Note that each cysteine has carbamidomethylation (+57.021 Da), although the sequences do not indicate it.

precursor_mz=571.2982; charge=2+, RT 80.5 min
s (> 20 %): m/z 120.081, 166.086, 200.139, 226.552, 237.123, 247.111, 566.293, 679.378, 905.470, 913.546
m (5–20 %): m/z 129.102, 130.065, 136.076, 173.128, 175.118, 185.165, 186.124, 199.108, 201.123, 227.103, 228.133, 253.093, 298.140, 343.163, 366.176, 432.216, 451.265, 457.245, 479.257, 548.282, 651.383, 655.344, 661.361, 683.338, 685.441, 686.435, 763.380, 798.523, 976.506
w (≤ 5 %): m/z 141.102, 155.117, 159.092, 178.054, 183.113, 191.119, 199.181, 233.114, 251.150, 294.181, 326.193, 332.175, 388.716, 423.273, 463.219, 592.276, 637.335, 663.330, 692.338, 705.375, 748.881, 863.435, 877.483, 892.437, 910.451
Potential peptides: {"SILHDLPEAF": 0.99}
Calculated mass: 1140.5815 Da
Mass error: +0.3 ppm
Source protein: HD superfamily hydrolase (Ferpe_1347, H9UD31)
Position in protein: 237-246
Organism: Fervidobacterium pennivorans
Measured neutral mass: 1140.582 Da
Peptide ends: one end was not made by the enzyme
Order not shown by the fragments: S1-I2, L3-H4
Assigned peaks: 120.081 is immonium F, 166.086 is y1, 173.128 is a2, 183.113 is b2-H2O, 199.108 is PE-CO internal, 201.123 is b2, 227.103 is PE internal, 237.123 is y2, 251.150 is LH internal, 253.093 is HD internal, 298.140 is PEA internal, 366.176 is LHD internal, 388.716 is b7^2, 423.273 is a4, 451.265 is b4, 463.219 is y4, 548.282 is b5-H2O, 566.293 is b5, 651.383 is a6, 661.361 is b6-H2O, 679.378 is b6, 877.483 is a8, 905.470 is b8, 976.506 is b9

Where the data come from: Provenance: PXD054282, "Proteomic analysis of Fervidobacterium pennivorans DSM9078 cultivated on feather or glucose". Taxonomy: Fervidobacterium pennivorans DSM 9078. The study asks which enzymes the thermophilic anaerobe Fervidobacterium pennivorans DSM 9078 uses to degrade chicken feather keratin. Cells were grown with feather or glucose as the sole carbon source, and both the cellular proteome and the exoproteome were analysed by label-free shotgun proteomics. Experimental condition: strain: DSM 9078; genome: CP003260. Proteolytic enzyme: trypsin. Spectra were acquired on Orbitrap Exploris 480.